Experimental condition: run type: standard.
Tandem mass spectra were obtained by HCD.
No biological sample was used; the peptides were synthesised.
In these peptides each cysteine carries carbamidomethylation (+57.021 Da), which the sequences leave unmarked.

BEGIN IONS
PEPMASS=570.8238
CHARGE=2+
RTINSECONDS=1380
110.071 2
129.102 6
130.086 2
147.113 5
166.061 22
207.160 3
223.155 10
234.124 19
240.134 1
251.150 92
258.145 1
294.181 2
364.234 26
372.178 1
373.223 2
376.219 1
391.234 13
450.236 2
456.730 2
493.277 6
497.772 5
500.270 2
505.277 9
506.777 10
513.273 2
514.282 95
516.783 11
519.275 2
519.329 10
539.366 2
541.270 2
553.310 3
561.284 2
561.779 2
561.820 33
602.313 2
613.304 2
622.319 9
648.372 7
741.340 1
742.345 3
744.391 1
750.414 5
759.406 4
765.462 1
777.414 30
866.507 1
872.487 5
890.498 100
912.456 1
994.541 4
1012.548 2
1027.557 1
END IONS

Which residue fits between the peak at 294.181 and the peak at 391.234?
The separation is 97.053, consistent with proline (P) at residue mass 97.053.

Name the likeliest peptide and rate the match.
IHIEEKPFK [99%]

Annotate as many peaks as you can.
  147.11 y(1)+
  294.18 y(2)+
  391.23 y(3)+
  519.33 y(4)+
  648.37 y(5)+
  777.41 y(6)+
  890.50 y(7)+
  1027.56 y(8)+
  514.28 y(8)++
  251.15 b(2)+
  364.23 b(3)+
  493.28 b(4)+
  622.32 b(5)+
  750.41 b(6)+
  994.54 b(8)+
  497.77 b(8)++
  129.10 y(1)-H2O+
  130.09 y(1)-NH3+
  373.22 y(3)-H2O+
  759.41 y(6)-H2O+
  872.49 y(7)-H2O+
  505.28 y(8)-H2O++
  223.16 a(2)+
  561.82 precursor-H2O++
  240.13 internal EK-H2O
  258.15 internal EK
  372.18 internal IEE
  500.27 internal IEEK
  110.07 immonium H
Likely co-fragmented peptide: GRVLLPETQK, 2+, precursor 570.84. Ions: y(3)+ 376.22, b(5)+ 539.37, y(5)+ 602.31, b(7)+ 765.46, b(8)+ 866.51